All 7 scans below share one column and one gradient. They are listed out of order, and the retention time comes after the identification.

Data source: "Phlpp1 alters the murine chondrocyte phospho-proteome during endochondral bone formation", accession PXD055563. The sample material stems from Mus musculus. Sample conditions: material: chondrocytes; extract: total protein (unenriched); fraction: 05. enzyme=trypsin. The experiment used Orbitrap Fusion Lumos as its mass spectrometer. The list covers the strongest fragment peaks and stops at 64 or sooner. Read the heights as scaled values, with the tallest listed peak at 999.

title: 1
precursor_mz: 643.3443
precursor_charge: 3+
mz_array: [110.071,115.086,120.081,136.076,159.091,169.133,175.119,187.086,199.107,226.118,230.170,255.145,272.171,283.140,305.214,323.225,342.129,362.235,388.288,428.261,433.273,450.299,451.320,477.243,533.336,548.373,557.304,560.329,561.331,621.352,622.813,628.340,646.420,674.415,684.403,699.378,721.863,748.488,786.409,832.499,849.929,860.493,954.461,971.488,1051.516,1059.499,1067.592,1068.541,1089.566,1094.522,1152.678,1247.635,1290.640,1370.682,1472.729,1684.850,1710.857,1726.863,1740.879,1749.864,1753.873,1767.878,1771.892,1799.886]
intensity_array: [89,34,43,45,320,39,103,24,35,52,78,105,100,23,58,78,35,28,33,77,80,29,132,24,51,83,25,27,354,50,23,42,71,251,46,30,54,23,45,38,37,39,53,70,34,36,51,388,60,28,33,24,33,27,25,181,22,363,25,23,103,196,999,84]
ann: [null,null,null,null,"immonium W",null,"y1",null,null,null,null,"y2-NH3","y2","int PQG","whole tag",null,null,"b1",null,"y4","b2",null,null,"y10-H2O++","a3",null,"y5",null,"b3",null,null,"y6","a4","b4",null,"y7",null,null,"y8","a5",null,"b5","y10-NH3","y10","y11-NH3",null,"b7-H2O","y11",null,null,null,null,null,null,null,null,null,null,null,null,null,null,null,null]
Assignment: [+304.2071]-GAQLWPQGSAAEGVPR
Chance of being right: 90%
Alternatives: none
Eluted at 77.7 min

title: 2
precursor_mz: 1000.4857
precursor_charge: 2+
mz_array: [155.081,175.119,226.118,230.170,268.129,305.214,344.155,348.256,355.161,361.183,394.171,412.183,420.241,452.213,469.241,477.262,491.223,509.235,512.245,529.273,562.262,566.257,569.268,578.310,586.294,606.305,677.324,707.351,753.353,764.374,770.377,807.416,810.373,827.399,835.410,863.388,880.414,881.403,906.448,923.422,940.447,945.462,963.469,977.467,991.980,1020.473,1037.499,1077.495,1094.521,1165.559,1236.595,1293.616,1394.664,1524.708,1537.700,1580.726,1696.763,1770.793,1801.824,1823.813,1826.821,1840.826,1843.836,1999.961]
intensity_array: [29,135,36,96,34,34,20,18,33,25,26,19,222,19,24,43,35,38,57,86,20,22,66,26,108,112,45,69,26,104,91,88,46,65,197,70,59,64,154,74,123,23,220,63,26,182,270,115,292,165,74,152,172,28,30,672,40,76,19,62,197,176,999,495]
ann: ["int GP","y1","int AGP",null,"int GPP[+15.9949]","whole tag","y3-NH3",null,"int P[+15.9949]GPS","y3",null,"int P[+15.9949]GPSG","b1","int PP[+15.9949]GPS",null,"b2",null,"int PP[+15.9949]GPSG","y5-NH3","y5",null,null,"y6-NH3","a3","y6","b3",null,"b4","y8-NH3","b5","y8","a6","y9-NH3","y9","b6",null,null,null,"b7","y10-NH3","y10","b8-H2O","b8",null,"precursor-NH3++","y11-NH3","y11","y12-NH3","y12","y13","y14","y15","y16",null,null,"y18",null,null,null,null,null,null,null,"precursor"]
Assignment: [+304.2071]-DGETGAAGPP[+15.9949]GPSGPAGER
Chance of being right: 90%
Alternatives: none
Eluted at 36.7 min

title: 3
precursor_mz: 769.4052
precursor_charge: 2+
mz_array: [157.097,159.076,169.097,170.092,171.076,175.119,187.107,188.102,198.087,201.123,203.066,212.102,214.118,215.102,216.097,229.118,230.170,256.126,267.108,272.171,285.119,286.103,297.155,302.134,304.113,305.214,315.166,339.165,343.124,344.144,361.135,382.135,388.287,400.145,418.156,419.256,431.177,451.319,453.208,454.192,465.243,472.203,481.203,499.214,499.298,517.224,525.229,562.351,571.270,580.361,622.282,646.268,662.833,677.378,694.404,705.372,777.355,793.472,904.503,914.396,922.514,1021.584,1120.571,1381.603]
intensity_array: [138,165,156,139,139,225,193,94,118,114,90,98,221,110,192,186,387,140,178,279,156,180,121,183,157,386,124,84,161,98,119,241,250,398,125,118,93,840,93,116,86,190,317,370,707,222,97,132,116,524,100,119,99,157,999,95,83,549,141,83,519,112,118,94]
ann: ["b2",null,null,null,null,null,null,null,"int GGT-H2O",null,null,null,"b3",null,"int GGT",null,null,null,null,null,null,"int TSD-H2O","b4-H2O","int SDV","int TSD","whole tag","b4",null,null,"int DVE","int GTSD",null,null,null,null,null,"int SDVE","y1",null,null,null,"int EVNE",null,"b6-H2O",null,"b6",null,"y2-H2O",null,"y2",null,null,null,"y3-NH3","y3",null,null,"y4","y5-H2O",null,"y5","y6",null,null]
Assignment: VGGTSDVEVNEK[+304.2071]
Chance of being right: 99%
Alternatives: none
Eluted at 43.2 min

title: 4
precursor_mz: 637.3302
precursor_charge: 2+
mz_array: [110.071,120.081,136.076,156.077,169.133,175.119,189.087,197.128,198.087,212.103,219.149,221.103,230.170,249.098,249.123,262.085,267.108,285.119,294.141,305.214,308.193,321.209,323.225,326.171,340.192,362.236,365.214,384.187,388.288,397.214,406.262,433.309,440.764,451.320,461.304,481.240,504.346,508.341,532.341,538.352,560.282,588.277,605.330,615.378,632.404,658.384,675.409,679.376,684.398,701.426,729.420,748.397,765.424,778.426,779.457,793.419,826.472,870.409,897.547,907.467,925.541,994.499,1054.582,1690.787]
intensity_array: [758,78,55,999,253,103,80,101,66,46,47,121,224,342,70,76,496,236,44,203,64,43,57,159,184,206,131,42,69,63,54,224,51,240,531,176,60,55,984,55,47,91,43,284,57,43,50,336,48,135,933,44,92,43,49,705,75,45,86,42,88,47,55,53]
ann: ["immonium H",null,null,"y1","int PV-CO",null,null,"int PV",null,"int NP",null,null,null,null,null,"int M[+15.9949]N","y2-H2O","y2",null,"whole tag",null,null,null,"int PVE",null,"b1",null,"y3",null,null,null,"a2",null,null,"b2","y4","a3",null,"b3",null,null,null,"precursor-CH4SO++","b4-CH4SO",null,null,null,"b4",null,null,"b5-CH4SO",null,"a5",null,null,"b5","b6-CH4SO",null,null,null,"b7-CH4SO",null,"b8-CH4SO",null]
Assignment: [+304.2071]-GVAM[+15.9949]NPVEH
Chance of being right: 99%
Alternatives: none
Eluted at 39.7 min

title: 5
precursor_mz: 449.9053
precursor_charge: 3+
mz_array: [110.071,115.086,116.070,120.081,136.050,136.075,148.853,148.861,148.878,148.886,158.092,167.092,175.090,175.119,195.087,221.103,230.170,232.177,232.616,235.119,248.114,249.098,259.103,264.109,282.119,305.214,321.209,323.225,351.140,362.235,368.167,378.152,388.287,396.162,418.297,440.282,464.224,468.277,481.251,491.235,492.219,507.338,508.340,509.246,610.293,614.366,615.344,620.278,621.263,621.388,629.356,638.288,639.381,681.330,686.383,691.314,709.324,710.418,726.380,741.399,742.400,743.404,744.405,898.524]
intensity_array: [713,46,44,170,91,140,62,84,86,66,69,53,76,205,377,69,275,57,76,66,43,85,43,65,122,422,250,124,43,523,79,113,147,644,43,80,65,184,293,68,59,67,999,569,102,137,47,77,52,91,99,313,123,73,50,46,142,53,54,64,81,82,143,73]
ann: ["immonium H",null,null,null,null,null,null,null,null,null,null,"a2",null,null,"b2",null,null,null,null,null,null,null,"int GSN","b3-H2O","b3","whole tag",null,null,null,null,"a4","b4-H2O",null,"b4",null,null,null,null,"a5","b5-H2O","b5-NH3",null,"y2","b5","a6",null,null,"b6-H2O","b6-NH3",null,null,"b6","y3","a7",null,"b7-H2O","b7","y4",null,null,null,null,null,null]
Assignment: HGSNLEAMGK[+304.2071]
Chance of being right: 99%
Alternatives: none
Eluted at 40.2 min

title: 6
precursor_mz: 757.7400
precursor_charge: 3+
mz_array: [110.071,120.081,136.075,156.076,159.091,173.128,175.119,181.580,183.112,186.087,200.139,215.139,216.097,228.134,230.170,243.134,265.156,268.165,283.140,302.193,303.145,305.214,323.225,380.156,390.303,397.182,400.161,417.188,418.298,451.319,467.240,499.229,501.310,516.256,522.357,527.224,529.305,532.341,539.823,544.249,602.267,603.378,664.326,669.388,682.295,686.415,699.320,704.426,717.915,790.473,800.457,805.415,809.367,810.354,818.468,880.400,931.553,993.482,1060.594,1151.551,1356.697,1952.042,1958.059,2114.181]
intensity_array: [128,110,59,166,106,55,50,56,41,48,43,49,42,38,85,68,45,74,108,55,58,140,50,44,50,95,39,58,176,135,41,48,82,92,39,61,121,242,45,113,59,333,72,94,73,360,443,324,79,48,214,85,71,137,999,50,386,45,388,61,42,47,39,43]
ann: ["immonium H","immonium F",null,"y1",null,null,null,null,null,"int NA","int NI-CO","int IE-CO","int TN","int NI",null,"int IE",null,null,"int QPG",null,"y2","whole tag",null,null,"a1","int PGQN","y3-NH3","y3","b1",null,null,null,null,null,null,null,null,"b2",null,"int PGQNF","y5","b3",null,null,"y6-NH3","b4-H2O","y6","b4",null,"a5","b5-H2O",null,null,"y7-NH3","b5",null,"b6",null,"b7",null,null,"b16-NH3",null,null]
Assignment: [+304.2071]-LNATNIELATVQPGQNFH
Chance of being right: 99%
Alternatives: none
Eluted at 94.2 min

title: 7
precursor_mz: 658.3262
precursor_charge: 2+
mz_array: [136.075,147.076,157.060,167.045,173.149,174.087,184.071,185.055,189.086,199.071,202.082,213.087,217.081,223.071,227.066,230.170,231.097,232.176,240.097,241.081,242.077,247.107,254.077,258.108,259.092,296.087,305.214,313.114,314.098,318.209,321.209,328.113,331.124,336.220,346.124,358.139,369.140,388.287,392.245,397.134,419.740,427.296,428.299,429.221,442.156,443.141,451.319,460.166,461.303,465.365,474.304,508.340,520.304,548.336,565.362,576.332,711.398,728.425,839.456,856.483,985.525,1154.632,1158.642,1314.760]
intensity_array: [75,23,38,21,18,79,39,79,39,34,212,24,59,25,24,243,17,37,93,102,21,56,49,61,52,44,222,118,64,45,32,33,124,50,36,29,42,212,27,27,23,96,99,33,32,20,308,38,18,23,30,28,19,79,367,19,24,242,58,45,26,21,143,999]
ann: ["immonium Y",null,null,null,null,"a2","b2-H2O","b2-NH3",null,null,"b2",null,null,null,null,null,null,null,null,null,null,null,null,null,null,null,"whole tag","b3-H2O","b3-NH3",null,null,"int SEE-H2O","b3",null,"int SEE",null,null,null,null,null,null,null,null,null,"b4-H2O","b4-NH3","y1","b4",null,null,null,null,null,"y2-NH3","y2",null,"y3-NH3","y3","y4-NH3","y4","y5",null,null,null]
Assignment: NSEEQYNK[+304.2071]
Chance of being right: 99%
Alternatives: none
Eluted at 28.0 min